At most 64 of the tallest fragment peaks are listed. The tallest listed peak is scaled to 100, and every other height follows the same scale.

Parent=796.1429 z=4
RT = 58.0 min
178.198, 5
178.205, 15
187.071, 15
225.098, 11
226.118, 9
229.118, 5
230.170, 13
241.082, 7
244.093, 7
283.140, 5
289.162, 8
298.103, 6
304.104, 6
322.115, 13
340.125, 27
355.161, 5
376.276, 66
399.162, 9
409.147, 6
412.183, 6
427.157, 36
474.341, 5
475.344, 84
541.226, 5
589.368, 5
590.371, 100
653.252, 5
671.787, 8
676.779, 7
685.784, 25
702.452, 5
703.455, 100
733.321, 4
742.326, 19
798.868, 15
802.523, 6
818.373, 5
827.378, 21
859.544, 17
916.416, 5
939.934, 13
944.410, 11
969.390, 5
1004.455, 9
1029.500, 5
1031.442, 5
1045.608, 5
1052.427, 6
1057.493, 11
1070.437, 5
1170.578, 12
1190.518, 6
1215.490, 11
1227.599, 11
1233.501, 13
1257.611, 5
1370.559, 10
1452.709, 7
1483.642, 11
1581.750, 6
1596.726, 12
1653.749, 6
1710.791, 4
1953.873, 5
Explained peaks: 376.276 (y1) | 475.344 (y2) | 590.371 (y3) | 703.455 (y4) | 802.523 (y5) | 859.544 (y6) | 1045.608 (y8) | 340.125 (b3) | 427.157 (b4) | 653.252 (b6) | 969.390 (b10) | 1070.437 (b11) | 1233.501 (b12) | 1370.559 (b13) | 685.784 (b13++) | 1483.642 (b14) | 742.326 (b14++) | 1596.726 (b15) | 798.868 (b15++) | 1653.749 (b16) | 827.378 (b16++) | 939.934 (b18++) | 1004.455 (b19++) | 1190.518 (b23++) | 322.115 (b3-H2O) | 409.147 (b4-H2O) | 1052.427 (b11-H2O) | 1215.490 (b12-H2O) | 676.779 (b13-H2O++) | 733.321 (b14-H2O++) | 818.373 (b16-H2O++) | 399.162 (a4) | 187.071 (int(EG)) | 225.098 (int(SH)) | 226.118 (int(PQ)) | 229.118 (int(LD)) | 244.093 (int(GEG)) | 283.140 (int(GPQ)) | 355.161 (int(PQE)) | 412.183 (int(GPQE)) | 541.226 (int(PQEEG)) | 230.170 (whole tag)
Top candidate: DSHSPEGSTATYHLLGPQEEGEGVLDVK(tmt)
Confidence: 99%
Share of listed intensity explained: 83%
Backbone bonds with an ion: 19 of 27
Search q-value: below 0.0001
Source protein: Peroxisomal membrane protein PEX14 (Pex14, Q9R0A0)
Protein positions: 279-306
Residues whose order the peaks leave open: D1-H3, P5-E6, G7-A10, P17-Q18, G21-E22

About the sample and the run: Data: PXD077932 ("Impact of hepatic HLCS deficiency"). The biological source of the sample is Mus musculus. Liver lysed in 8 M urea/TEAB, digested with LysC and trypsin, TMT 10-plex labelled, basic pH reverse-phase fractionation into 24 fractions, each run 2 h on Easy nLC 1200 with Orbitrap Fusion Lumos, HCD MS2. Recorded for this sample: run type: fraction series; material: liver; genotype: Hlcs floxed; time: 24 h fasted; tmt mix: eGFP-injected control and iCre-injected Hlcs liver knockout; fraction: 12. Enzymatic digestion was performed using trypsin. Instrument used: Orbitrap Fusion Lumos. Fragmentation used: HCD.